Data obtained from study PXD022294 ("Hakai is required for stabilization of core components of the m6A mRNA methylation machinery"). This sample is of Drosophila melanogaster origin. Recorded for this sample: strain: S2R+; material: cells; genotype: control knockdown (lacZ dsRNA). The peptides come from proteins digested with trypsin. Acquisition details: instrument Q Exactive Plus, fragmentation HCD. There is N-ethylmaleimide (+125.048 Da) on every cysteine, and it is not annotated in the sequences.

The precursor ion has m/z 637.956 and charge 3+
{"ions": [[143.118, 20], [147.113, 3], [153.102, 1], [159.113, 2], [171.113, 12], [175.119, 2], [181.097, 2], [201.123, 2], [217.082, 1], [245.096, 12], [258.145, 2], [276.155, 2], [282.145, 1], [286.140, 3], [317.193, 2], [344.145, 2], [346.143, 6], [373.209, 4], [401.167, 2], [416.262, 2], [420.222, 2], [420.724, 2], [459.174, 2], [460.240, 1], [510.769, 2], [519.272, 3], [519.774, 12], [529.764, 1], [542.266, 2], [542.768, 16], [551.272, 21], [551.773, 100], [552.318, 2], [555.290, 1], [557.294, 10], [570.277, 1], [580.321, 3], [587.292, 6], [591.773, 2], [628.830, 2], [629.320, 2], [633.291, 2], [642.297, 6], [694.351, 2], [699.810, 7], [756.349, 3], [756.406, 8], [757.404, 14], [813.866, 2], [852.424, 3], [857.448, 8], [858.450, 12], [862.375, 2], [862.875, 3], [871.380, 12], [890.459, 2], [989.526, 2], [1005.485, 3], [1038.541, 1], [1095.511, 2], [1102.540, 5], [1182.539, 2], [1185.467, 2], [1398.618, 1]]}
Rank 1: AVDDLDTSNESAHPSPEK
Probability: 99%
PTMs: none | Calculated mass: 1910.8494 Da | Intensity explained: 30% | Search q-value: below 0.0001 | Neutral mass: 1910.846 Da | Residues the ladder does not order: A1-V2, N9-E10, S11-A12
Fragment matches:
mz,ion
143.118,a2+
147.113,y1+
153.102,b2-H2O+
171.113,b2+
258.145,a3+
276.155,y2+
282.145,PSP internal
286.140,b3+
344.145,DDL internal
373.209,y3+
401.167,b4+
459.174,DDLD internal
460.240,y4+
557.294,y5+
591.773,y11++
633.291,y12-H2O++
642.297,y12++
694.351,y6+
699.810,y13++
756.349,y14++
813.866,y15++
852.424,y8+
862.375,y16-H2O++
862.875,y16-H2O++ isotope
871.380,y16++
1095.511,y10+
1182.539,y11+
1398.618,y13+